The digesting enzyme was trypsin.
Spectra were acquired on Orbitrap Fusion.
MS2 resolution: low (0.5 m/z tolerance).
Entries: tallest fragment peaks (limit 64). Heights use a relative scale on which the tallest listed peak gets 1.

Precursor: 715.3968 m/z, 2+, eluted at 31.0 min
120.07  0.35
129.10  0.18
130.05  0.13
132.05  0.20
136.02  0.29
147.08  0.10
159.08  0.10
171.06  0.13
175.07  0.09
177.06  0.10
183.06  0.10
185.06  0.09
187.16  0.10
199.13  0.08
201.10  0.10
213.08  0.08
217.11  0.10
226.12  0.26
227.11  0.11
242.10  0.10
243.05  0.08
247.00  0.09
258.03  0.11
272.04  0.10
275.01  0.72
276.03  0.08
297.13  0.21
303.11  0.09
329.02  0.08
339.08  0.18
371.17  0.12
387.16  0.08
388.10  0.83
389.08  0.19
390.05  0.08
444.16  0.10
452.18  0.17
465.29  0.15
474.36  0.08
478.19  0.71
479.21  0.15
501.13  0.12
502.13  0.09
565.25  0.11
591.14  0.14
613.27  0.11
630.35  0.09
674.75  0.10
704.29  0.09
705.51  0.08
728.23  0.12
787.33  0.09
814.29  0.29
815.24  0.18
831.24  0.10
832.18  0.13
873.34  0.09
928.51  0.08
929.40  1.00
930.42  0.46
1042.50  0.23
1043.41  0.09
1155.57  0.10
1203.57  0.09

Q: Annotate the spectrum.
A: [(147.08, "y1 +K"), (478.19, "y4 +PSF"), (591.14, "y5 +L"), (704.29, "y6 +I"), (929.40, "y8 +PQ"), (465.29, "y8++"), (1042.50, "y9 +L"), (1155.57, "y10 +L"), (275.01, "b2 +NC(cam)"), (388.10, "b3 +L"), (501.13, "b4 +L"), (258.03, "b2-NH3"), (247.00, "a2"), (120.07, "Imm-F"), (389.08, "b3 isotope"), (479.21, "y4 isotope"), (930.42, "y8 isotope"), (1043.41, "y9 isotope")]

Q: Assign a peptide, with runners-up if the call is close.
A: NC(cam)LLPQILPSFK (0.99)